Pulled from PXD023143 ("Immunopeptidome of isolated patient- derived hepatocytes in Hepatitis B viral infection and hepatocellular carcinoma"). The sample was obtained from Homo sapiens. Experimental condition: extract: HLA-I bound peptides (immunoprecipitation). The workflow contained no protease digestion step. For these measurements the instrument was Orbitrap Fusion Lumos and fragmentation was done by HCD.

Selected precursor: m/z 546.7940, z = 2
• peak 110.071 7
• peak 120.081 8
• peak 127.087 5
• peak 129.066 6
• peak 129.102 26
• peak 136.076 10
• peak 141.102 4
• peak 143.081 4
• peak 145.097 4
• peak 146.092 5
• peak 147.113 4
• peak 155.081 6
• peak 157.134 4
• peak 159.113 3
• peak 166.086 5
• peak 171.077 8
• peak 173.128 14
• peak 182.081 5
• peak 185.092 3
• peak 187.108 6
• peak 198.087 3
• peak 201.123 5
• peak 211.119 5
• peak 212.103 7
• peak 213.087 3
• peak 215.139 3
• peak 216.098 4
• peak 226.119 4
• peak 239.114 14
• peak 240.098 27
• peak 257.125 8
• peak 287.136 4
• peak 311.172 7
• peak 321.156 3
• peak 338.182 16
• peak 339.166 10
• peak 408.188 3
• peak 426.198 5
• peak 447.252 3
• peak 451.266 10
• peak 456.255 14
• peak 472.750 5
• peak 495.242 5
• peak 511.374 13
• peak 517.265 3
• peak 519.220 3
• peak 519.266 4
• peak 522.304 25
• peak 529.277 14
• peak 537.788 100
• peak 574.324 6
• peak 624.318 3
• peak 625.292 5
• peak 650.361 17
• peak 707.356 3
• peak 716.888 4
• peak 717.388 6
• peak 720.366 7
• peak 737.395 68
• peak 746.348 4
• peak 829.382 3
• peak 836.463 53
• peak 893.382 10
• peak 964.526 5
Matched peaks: 136.076 -> Imm-Y; 159.113 -> VS-CO internal; 182.081 -> y1; 187.108 -> VS internal; 198.087 -> SQ-H2O internal; 216.098 -> SQ internal; 239.114 -> b2-H2O; 240.098 -> b2-NH3; 257.125 -> b2; 287.136 -> SQA internal; 321.156 -> y2-NH3; 338.182 -> y2; 339.166 -> b3-NH3; 426.198 -> b4-NH3; 447.252 -> b8-H2O^2; 451.266 -> y3; 456.255 -> b8^2; 522.304 -> y4; 537.788 -> prec-H2O^2; 625.292 -> b6-NH3; 650.361 -> y5; 720.366 -> y6-NH3; 737.395 -> y6; 836.463 -> y7; 964.526 -> y8
Putative peptide: QQVSQAIRY
Confidence: 0.99
Chemical formula: C47H77N15O15; Theoretical neutral mass: 1091.5724 Da; Bonds covered: 8 of 8; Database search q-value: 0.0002; From protein: Vacuolar protein sorting-associated protein 18 homolog (VPS18, Q9P253); Residues: 640-648; Observed mass: 1091.573 Da; Residues the ladder does not order: none